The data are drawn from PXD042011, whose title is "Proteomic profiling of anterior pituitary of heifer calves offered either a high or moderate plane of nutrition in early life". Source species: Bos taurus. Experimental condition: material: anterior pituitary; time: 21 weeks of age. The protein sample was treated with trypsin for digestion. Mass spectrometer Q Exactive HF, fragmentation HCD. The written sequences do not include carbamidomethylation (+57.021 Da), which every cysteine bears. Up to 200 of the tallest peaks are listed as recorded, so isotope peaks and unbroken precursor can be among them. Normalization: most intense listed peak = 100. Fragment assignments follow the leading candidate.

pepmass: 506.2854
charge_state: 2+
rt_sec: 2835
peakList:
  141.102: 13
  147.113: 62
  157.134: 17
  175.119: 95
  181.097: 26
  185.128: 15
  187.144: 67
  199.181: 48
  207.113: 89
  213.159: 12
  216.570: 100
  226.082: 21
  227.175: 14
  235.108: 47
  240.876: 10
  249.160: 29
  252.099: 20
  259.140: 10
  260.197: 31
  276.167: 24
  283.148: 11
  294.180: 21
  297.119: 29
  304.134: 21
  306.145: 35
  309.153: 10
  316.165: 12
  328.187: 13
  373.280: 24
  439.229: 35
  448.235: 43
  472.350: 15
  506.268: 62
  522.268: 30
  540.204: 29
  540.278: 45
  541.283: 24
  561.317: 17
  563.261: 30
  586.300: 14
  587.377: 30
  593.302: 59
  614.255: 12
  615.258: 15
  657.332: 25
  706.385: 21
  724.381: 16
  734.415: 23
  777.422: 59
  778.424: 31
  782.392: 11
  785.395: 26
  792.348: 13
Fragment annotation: 175.119 [y1] | 276.167 [y2] | 439.229 [y3] | 586.300 [y4] | 657.332 [y5] | 785.395 [y6] | 227.175 [b2] | 259.140 [y2-NH3] | 199.181 [a2]
Rank 1: LLQAFYTR
Confidence in the match: almost certain
Mods: none
Molecular formula: C48H74N12O12
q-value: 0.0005
Neutral mass: 1010.556 Da
Residues whose order the peaks leave open: none
Probable second peptide in the scan: AYALAFAER/2 at m/z 506.27, with 235.108 [b2] | 306.145 [b3] | 522.268 [y4] | 593.302 [y5] | 706.385 [y6] | 777.422 [y7]